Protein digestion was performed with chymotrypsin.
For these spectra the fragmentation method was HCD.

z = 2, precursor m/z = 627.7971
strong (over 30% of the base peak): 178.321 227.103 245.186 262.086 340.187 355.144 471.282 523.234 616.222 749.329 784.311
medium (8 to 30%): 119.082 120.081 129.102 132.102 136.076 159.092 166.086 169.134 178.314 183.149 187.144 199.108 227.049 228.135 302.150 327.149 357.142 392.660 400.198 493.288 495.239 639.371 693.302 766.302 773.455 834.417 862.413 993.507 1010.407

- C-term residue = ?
  L/I (leucine or isoleucine).

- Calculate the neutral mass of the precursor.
  Applying (m/z − 1.00728) × 2 yields 1253.580 Da.

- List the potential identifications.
    TC[Carbamidomethyl]PPC[Carbamidomethyl]PAPELL (prob. 99%)

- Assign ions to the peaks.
  132.102 -> y1, 245.186 -> y2, 471.282 -> y4, 639.371 -> y6, 993.507 -> y9, 262.086 -> b2, 616.222 -> b5, 784.311 -> b7, 1010.407 -> b9, 766.302 -> b7-H2O, 340.187 -> internal-PEL, 355.144 -> internal-C[Carbamidomethyl]PP, 523.234 -> internal-PPC[Carbamidomethyl]PA